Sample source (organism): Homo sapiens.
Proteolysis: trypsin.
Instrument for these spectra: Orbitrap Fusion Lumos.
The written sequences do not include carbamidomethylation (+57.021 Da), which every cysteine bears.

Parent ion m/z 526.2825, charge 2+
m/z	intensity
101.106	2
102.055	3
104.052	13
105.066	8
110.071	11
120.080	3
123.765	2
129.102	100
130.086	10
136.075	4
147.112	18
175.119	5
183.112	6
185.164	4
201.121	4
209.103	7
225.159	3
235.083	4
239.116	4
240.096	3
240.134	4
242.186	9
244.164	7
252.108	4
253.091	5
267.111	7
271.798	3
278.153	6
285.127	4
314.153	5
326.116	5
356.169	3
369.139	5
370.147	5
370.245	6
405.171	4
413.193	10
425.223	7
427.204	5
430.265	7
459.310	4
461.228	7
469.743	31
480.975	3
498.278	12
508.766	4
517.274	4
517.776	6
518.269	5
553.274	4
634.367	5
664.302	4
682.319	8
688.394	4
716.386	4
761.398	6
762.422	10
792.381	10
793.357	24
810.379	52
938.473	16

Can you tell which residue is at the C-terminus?
Lysine, i.e. K.

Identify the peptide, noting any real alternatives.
{"IKQEQFMK": "99%"}

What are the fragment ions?
K immonium 101.106
E immonium 102.055
M immonium 104.052
F immonium 120.080
y1-H2O 129.102
y1-NH3 130.086
y1 147.112
b2-NH3 225.159
b2 242.186
y2 278.153
b3 370.245
y3 425.223
y7-NH3^2 461.228
y7^2 469.743
precursor-H2O^2 517.274
precursor-NH3^2 517.776
y4 553.274
y5 682.319
y6-NH3 793.357
y6 810.379
y7 938.473

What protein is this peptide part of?
Small ribosomal subunit protein uS15m (MRPS15, P82914), residues 106 to 113.